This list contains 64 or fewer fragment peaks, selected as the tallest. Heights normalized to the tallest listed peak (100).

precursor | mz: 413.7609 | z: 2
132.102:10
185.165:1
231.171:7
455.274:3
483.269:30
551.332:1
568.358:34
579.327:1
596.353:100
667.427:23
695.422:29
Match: RPGTALVL (65%); alternatively RTGPALVL (10%); alternatively none of these (25%)
Peak identities under the best match: 132.10 y1, 231.17 y2, 483.27 b5, 596.35 b6, 695.42 b7, 579.33 b6-NH3, 455.27 a5, 568.36 a6, 667.43 a7

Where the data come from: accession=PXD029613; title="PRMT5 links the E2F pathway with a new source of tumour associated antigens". Sampled organism(s): Homo sapiens. The sample: strain: HCT116; material: colon cancer cells. Digestion enzyme: none used. The instrument was Orbitrap Fusion Lumos.